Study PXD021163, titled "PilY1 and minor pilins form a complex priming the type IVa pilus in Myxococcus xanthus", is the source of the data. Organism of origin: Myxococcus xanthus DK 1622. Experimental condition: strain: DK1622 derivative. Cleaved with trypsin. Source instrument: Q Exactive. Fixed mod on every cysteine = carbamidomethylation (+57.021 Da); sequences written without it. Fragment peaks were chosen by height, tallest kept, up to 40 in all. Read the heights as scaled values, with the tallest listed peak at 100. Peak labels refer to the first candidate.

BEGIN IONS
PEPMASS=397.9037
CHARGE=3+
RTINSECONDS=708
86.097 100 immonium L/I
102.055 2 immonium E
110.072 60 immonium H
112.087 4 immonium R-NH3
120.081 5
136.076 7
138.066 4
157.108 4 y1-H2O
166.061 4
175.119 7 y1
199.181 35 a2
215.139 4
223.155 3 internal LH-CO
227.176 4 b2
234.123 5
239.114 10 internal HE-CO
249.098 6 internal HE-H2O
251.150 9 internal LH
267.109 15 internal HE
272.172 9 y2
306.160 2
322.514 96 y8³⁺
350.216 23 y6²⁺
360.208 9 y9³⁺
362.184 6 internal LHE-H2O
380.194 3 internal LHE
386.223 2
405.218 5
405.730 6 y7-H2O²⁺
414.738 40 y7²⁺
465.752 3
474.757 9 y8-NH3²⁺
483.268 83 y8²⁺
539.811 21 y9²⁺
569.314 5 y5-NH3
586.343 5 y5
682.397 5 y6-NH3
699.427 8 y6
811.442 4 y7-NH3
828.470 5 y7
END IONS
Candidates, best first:
  LLHELGTRPR (prob. 0.99)
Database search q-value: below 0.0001
Source protein: Molybdopterin oxidoreductase, iron-sulfur binding subunit (MXAN_6079, Q1CZF9)
Location: 1028-1037
Protein's organism: Myxococcus xanthus
Neutral mass: 1190.689 Da
Residues the ladder does not order: G6-R8